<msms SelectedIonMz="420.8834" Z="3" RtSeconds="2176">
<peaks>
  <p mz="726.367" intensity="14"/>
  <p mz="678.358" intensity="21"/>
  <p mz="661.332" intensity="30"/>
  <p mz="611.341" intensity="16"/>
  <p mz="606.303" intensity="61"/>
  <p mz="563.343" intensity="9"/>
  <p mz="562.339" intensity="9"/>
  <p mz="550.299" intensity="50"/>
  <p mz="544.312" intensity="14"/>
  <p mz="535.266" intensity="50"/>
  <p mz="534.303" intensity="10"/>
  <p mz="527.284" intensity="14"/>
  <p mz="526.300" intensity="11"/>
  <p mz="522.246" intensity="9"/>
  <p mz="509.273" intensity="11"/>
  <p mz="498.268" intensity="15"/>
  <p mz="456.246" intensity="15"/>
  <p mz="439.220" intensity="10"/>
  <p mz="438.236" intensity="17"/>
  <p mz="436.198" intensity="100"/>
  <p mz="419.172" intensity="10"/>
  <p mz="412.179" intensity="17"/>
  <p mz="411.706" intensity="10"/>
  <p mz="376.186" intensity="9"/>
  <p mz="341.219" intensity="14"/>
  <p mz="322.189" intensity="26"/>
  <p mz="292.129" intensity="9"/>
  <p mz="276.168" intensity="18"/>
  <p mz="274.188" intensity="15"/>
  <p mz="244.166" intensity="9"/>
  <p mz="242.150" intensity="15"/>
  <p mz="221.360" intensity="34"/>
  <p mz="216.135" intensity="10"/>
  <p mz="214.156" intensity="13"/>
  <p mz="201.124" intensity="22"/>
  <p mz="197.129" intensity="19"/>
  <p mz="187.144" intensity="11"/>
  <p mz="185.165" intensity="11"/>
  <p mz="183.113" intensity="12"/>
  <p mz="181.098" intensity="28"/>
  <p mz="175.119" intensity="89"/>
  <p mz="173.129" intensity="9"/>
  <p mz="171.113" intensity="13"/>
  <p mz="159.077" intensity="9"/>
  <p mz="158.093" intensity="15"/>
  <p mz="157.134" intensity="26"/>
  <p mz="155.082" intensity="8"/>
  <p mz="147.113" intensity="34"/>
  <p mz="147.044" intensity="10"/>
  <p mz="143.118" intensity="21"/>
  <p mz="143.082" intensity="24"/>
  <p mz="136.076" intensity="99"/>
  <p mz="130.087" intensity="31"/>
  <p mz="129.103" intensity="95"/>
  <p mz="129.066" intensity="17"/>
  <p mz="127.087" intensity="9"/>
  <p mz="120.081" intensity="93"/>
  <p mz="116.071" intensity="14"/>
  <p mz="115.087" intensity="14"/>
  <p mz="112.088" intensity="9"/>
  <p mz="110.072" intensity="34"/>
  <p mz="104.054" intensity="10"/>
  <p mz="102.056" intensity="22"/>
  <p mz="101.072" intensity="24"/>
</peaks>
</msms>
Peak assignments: 436.20 [y3]; 175.12 [y1]; 606.30 [y5]; 535.27 [y4]; 101.07 [a1]; 276.17 [y2]; 438.24 [b4-H2O]; 158.09 [y1-NH3]; 456.25 [b4]; 242.15 [b2]; 527.28 [b5]; 341.22 [b3]; 214.16 [a2]; 509.27 [b5-H2O]; 419.17 [y3-NH3]; 439.22 [b4-NH3]; 112.09 [immonium R-NH3]
Peptide: QIVDAQAVC(+57.02)TR, 99%
PTMs: carbamidomethylation on C9 | Calculated mass: 1259.6292 Da | Precursor error: -0.7 ppm | Intensity explained: 32% | Bonds covered: 9 of 10 | From protein: Protein PML (PML, P29590) | Position in protein: 121-131 | Species: Homo sapiens | Residues the ladder does not order: Q1-I2

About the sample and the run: In terms of species, the sample is from Homo sapiens. Conditions of this sample: material: bladder tissue; method: LC-MS/MS, Q Exactive HF. Protein cleavage by trypsin. Frag. method: HCD.